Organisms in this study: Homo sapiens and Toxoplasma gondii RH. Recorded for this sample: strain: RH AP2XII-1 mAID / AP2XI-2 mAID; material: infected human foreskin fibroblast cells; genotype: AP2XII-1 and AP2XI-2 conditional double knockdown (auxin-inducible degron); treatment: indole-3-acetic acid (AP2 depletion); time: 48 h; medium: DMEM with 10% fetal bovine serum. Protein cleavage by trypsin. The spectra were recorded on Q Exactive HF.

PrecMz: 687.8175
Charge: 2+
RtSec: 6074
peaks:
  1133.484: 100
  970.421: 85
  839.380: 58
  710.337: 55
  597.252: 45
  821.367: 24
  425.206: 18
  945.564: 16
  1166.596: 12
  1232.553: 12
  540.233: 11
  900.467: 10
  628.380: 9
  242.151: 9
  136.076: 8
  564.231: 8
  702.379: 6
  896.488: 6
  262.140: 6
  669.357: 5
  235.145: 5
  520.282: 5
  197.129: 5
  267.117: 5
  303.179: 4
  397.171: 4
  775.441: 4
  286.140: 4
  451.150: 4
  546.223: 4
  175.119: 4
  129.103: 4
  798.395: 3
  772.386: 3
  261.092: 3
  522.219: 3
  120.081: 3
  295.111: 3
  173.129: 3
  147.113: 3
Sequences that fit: {"AAVYMELGDYDK": "99%"}
Modified residues: none; Elemental formula: C61H91N13O21S; Monoisotopic mass: 1373.6173 Da; Backbone bonds with an ion: 10 of 11; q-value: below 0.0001; From protein: Hsp70-Hsp90 organising protein (BN1205_055940, V4Z8C9); Organism: Toxoplasma gondii; Precursor neutral mass: 1373.620 Da
Labelled peaks: [(1133.48, "y9"), (970.42, "y8"), (839.38, "y7"), (710.34, "y6"), (597.25, "y5"), (821.37, "y7-H2O"), (425.21, "y3"), (1232.55, "y10"), (540.23, "y4"), (242.15, "b3"), (136.08, "Imm-Y"), (262.14, "y2"), (267.12, "internal YM-CO"), (286.14, "internal LGD"), (451.15, "internal GDYD"), (129.10, "y1-H2O"), (261.09, "internal ME"), (522.22, "y4-H2O"), (295.11, "internal YM"), (147.11, "y1")]